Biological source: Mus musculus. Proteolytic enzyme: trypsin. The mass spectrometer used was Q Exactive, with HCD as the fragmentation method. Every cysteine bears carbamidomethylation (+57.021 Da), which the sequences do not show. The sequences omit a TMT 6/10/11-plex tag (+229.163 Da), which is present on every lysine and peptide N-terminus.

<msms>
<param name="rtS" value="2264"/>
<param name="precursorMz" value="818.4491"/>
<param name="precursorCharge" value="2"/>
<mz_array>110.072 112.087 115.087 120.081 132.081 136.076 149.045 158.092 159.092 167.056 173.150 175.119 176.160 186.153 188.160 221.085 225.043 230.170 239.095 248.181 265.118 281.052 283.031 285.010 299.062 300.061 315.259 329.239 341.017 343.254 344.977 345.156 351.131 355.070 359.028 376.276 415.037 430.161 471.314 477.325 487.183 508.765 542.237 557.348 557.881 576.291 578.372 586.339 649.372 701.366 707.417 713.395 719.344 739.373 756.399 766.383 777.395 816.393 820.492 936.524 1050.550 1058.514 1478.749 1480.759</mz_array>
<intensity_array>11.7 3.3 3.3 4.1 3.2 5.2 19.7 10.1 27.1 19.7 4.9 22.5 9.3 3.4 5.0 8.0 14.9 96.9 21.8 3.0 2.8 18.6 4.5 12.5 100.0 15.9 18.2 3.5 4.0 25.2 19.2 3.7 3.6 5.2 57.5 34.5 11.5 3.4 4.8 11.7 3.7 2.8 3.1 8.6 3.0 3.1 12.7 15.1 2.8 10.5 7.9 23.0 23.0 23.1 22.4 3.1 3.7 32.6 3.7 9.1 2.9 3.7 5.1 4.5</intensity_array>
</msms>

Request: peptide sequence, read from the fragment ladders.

The precursor at m/z 818.4491 with charge 2+ has a neutral mass of 1634.884 Da.

Start at 19.018 (water plus a proton) and follow the y series from the C-terminus:
y1 376.276: +357.258 = K(+229.16)
y2 477.325: +101.049 = T
y3 578.372: +101.047 = T
y4 707.417: +129.045 = E
y5 820.492: +113.075 = L/I
y7 1050.550: +230.058 = maybe D + D
From: last y ion; to: whole peptide (MH+); difference: 585.34 = a gap that this step does not resolve

b-ion ladder, read starting at the N-terminus, from a single proton (1.007):
b1 343.254: +342.247 = L/I with the terminal +229.16
b2 471.314: +128.060 = Q
b3 586.339: +115.025 = D
b4 701.366: +115.027 = D
b5 816.393: +115.027 = D
b7 1058.514: +242.121 = a gap consistent with E + L/I, or N + Q
Step from the final b ion to the whole peptide (MH+ - H2O): 559.37 = a gap that this step does not resolve

Matched to LQDDDIETTK, 1634.877 Da calc. The mass differences alone cannot distinguish L from I.

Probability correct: 0.99
Peak annotations:
m/z 230.170: tag ion
m/z 315.259: a1+
m/z 343.254: b1+
m/z 376.276: y1+
m/z 471.314: b2+
m/z 477.325: y2+
m/z 578.372: y3+
m/z 586.339: b3+
m/z 701.366: b4+
m/z 707.417: y4+
m/z 816.393: b5+
m/z 820.492: y5+
m/z 1050.550: y7+
m/z 1058.514: b7+